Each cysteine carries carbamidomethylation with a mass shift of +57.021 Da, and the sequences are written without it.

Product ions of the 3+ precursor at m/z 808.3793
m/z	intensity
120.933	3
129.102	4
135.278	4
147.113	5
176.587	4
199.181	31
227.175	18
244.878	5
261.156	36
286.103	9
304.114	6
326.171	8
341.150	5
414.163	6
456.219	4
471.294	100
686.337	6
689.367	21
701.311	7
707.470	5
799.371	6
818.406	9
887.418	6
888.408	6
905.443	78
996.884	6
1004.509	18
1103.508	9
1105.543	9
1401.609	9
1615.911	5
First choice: LLGEDSANSTDSQTVSESMPLNK
Posterior probability: 99%
Modified residues: none; Molecular formula: C98H163N27O42S; Mass error: -0.4 ppm; Matched intensity: 81%; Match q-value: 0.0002; Measured neutral mass: 2422.116 Da
Peak identities:
* 129.102 = y1-H2O+
* 147.113 = y1+
* 199.181 = a2+
* 227.175 = b2+
* 261.156 = y2+
* 286.103 = STD-H2O internal
* 304.114 = STD internal
* 471.294 = y4+
* 686.337 = b7+
* 689.367 = y6+
* 818.406 = y7+
* 887.418 = b9+
* 888.408 = y8-NH3+
* 905.443 = y8+
* 1004.509 = y9+
* 1401.609 = b14-H2O+

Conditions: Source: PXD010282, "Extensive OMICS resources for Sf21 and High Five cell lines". The study covers Spodoptera frugiperda and Trichoplusia ni. Protease: trypsin. Processing: isotope clusters collapsed and converted to charge 1; other peaks left as measured.